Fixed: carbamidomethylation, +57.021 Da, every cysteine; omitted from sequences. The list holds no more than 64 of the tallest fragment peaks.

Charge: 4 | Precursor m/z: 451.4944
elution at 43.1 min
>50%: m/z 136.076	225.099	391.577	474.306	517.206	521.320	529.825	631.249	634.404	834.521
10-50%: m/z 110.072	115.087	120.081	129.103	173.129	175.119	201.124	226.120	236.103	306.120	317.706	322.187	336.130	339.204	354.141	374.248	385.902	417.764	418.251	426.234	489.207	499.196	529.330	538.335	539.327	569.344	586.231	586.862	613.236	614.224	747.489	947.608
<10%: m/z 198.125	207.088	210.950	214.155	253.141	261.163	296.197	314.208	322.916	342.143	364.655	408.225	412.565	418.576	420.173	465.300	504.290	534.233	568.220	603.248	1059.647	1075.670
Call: HSEYNPQLSLLAKFR
Certainty: 0.99
Mods: none
Theoretical neutral mass: 1801.9475 Da
Mass error: +0.5 ppm
Intensity explained: 82%
Organism: Homo sapiens
Neutral mass: 1801.948 Da
Order not fixed by the main ion series: H1-S2, A12-K13
Explained peaks:
y1 175.12
y2 322.19
y4 521.32
y4++ 261.16
y5 634.40
y5++ 317.71
y6 747.49
y6++ 374.25
y7 834.52
y7++ 417.76
y8 947.61
y8++ 474.31
y9 1075.67
y9++ 538.34
y10++ 586.86
y10+++ 391.58
b2 225.10
b3 354.14
b4 517.21
b5 631.25
b6++ 364.66
y4-NH3 504.29
y8-H2O++ 465.30
y9-H2O++ 529.33
y9-NH3++ 529.83
b2-H2O 207.09
b3-H2O 336.13
b4-H2O 499.20
b5-H2O 613.24
b5-NH3 614.22
b7-NH3++ 420.17
a4 489.21
internal LS-CO 173.13
internal PQ-CO 198.13
internal LS 201.12
internal PQ 226.12
internal LSL-H2O 296.20
internal LSL 314.21
internal PQL 339.20
internal PQLS 426.23
imm. H 110.07
imm. F 120.08
imm. Y 136.08

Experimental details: The sample under study is from Homo sapiens. The protein sample was treated with trypsin for digestion. Fragmentation was done with HCD.